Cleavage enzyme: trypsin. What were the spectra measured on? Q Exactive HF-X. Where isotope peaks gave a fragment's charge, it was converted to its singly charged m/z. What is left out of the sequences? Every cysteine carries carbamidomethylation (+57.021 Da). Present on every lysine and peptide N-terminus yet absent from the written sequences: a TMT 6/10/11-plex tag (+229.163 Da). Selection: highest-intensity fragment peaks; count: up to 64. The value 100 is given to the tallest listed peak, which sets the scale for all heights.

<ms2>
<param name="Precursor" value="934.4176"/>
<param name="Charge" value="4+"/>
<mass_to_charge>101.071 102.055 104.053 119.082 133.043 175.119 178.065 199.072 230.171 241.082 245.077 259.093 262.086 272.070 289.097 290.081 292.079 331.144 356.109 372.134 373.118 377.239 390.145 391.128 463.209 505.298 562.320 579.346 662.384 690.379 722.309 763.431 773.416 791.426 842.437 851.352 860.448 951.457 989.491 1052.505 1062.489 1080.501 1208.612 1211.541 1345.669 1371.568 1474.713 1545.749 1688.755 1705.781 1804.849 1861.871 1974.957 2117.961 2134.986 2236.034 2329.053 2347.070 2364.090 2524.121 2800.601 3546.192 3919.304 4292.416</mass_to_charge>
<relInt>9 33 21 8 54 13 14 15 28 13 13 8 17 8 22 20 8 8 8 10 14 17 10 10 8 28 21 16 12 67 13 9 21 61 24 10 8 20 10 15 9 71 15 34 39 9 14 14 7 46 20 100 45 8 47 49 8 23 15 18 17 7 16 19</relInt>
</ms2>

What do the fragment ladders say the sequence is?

Given a precursor m/z of 934.4176 and a charge of 4+, the neutral mass equals 3733.641 Da.

y series, C-terminal end first, starting from the mass of water plus a proton (19.018):
y1 175.119: +156.101 = R
y3 463.209: +288.090 = a gap, perhaps C(+57.02) + Q
y5 722.309: +259.100 = a gap, perhaps C(+57.02) + V, or M + Q
y6 851.352: +129.043 = E
y7 1208.612: +357.260 = K(+229.16)
y8 1345.669: +137.057 = H
y9 1474.713: +129.044 = E
y10 1545.749: +71.036 = A
y11 1705.781: +160.032 = C(+57.02)
y12 1804.849: +99.068 = V
y13 1861.871: +57.022 = G
y14 1974.957: +113.086 = L/I
y15 2134.986: +160.029 = C(+57.02)
y16 2236.034: +101.048 = T
y17 2364.090: +128.056 = Q
y18 2524.121: +160.031 = C(+57.02)
Delta mass, final y ion to intact peptide (MH+): 1210.53 = a gap that this step does not resolve

The b series goes from the N-terminus, and its starting value is a proton (1.007):
b1 377.239: +376.232 = F with the terminal +229.16
b2 505.298: +128.059 = Q
b3 562.320: +57.022 = G
b4 690.379: +128.059 = Q
b5 791.426: +101.047 = T
b6 951.457: +160.031 = C(+57.02)
b7 1080.501: +129.044 = E
b8 1211.541: +131.040 = M
b9 1371.568: +160.027 = C(+57.02)

These singly charged ions give only part of the sequence: FQGQTCEMCQTCLGVCAEHKE[gap 259.100][gap 288.090]R. Mass does not tell L from I, so L stands for either.

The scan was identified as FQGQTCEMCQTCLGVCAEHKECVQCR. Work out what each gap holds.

The gap of 259.100 is C[Carbamidomethyl]V, calculated 259.099.
The gap of 288.090 is QC[Carbamidomethyl], calculated 288.089.
Total: 3733.643 Da calculated, 3733.641 Da from the precursor.

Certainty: 99%
Identified fragments: 1861.871 is y_13, 1080.501 is b_7, 690.379 is b_4, 791.426 is b_5, 133.043 is Imm-C(cam), 2236.034 is y_16, 2134.986 is y_15, 1705.781 is y_11, 1974.957 is y_14, 1345.669 is y_8, 1211.541 is b_8, 102.055 is Imm-E, 505.298 is b_2, 230.171 is intact tag, 2347.070 is y_17-NH3, 289.097 is int CQ, 562.320 is b_3, 104.053 is Imm-M, 773.416 is b_5-H2O, 951.457 is b_6, 1804.849 is y_12, 290.081 is int CE, 2524.121 is y_18, 377.239 is b_1, 262.086 is int TC, 2364.090 is y_17, 1052.505 is a_7, 1208.612 is y_7, 1545.749 is y_10, 1474.713 is y_9, 373.118 is int TCE-H2O, 175.119 is y_1, 722.309 is y_5, 662.384 is a_4, 851.352 is y_6, 391.128 is int TCE, 372.134 is int QTC-H2O, 390.145 is int QTC, 1062.489 is b_7-H2O, 101.071 is Imm-Q, 1371.568 is b_9, 763.431 is a_5, 292.079 is int MC, 463.209 is y_3, 2117.961 is y_15-NH3, 331.144 is int CLG, 272.070 is int CE-H2O, 1688.755 is y_11-NH3